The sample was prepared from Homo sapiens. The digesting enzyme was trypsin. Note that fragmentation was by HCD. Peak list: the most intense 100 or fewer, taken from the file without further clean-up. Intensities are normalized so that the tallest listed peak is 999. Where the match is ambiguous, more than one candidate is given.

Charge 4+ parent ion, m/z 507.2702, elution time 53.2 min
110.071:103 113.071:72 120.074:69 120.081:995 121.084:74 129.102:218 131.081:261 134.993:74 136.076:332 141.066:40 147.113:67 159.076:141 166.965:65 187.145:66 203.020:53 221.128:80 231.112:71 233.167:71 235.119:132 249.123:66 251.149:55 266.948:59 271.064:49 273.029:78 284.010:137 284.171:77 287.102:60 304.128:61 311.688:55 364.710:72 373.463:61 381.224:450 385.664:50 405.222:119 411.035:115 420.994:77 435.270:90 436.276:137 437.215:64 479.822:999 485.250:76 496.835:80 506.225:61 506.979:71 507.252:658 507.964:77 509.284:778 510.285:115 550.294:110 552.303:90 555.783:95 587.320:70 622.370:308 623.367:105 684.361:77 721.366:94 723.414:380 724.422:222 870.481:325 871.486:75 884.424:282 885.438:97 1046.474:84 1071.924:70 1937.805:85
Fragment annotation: 147.113 -> y1+ +K, 284.171 -> y2+ +H, 381.224 -> y3+ +P, 509.284 -> y5+ +GA, 622.370 -> y6+ +L, 311.688 -> y6++, 723.414 -> y7+ +T, 870.481 -> y8+ +F, 159.076 -> b2+ +GT, 129.102 -> y1-H2O+, 141.066 -> b2-H2O+, 304.128 -> b3-H2O+, 131.081 -> a2+, 221.128 -> int. FT-CO, 231.112 -> int. FT-H2O, 235.119 -> int. PH, 249.123 -> int. FT, 251.149 -> int. IH, 435.270 -> int. IHAL, 437.215 -> int. HALD, 485.250 -> int. YIHA, 110.071 -> imm H, 120.081 -> imm F, 136.076 -> imm Y, 121.084 -> imm F 13C, 510.285 -> y5+ 13C, 724.422 -> y7+ 13C, 871.486 -> y8+ 13C
Assignment: GTYIHALDNGLFTLGAPHK at M+1 - 0.90
Modified residues: none; Molecular formula: C93H141N25O26; Explained intensity: 55%; Cleavages seen: 8 of 18; Taxon: Homo sapiens; Precursor neutral mass: 2025.052 Da (M+1 peak); Order taken from the database: G1-T2, Y3-L11, G15-A16